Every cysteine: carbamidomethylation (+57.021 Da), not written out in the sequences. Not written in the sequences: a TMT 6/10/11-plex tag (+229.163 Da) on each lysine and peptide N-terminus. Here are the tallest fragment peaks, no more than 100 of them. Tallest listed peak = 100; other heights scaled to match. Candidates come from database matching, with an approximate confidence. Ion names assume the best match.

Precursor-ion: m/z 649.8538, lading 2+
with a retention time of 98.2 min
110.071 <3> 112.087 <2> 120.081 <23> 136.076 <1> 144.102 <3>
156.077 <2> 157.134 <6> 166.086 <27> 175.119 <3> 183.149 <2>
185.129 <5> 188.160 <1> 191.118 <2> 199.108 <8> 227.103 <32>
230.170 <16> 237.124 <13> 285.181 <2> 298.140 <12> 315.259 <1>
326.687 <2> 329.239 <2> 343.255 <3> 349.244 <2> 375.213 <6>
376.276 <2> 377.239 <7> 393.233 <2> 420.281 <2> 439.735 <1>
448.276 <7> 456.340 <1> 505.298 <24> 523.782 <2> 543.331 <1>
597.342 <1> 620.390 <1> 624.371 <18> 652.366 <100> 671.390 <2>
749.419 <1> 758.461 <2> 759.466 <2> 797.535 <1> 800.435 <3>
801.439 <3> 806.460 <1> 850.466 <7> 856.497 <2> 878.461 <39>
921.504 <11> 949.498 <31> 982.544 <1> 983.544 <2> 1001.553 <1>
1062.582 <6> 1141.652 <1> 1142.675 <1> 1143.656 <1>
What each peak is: 120.08 is immonium F, 157.13 is int(AI-CO), 166.09 is y1, 185.13 is int(AI), 199.11 is int(PE-CO), 227.10 is int(PE), 230.17 is cleaved tag, 237.12 is y2, 298.14 is int(PEA), 349.24 is a1, 377.24 is b1, 420.28 is a2, 448.28 is b2, 505.30 is b3, 624.37 is a4, 652.37 is b4, 749.42 is b5, 850.47 is a6, 878.46 is b6, 921.50 is a7, 949.50 is b7, 1062.58 is b8
Rank 1: FAGFPEAIAF
Certainty: 0.99
Formula: C62[13C]4H92N11[15N]O15
Precursor mass error: +1.6 ppm
Matched intensity: 85%
Precursor neutral mass: 1297.693 Da
Cleavage: one end was not made by the enzyme
Residues whose order the peaks leave open: none

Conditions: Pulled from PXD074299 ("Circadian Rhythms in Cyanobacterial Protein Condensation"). The sample was taken from Synechococcus elongatus PCC 7942 = FACHB-805. The sample: strain: PCC 7942; time: dusk; extract: insoluble pellet fraction. Digested with trypsin. Fragmentation by HCD; spectra measured on Orbitrap Fusion Lumos.